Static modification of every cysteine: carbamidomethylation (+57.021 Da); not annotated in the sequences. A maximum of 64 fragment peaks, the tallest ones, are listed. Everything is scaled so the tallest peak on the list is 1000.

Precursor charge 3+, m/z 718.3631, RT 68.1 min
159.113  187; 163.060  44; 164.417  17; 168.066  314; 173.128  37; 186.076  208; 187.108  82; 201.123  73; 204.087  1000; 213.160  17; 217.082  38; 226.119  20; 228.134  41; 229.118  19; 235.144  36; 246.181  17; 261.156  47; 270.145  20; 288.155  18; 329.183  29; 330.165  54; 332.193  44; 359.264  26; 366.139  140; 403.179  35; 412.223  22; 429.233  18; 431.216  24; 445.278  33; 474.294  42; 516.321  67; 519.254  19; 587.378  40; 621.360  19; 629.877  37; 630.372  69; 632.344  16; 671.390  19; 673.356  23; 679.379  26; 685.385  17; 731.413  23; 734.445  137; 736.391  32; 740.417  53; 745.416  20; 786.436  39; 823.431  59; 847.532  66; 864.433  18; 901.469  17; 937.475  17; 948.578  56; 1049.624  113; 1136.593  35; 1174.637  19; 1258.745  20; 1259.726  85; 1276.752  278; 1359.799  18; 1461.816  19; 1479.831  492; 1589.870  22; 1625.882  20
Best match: LN[Glycan:HexNAc2Hex2Fuc1]TTIFLDLVK - highly likely
PTMs: an N-glycan of composition HexNAc2Hex2Fuc1 on N2
Error: +0.6 ppm
Backbone bonds with an ion: 8 of 10
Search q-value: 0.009
Protein: Uncharacterized protein (PSYICH_LOCUS2975, A0A9P0CKX7)
Location: 42-52
Organism: Psylliodes chrysocephalus
Neutral mass: 2152.067 Da
Stretches of unproven order: L1-N2, V10-K11
Ion assignments: HexNAc 204.087, Y1 1479.831, HexNAc-2H2O 168.066, Y0 1276.752, HexNAc-H2O 186.076, HexHexNAc 366.139, y6 734.445, y9 1049.624, LD-CO internal 201.123, y7 847.532, y8 948.578, Y1 2+ 740.417, y4 474.294, b2 228.134, y5 587.378, b7-NH3 786.436, b3 329.183, y3 359.264, b6-NH3 673.356, b4-H2O 412.223, Y1+Fuc 1625.882, LD internal 229.118, b8-NH3 901.469, LV internal 213.160, y2 246.181

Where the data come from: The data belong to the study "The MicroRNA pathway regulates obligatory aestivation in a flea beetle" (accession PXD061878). Source organism: Psylliodes chrysocephalus. The sample: material: whole body, adult females (pool of 4). The digesting enzyme was trypsin. Instrument: Q Exactive, HCD.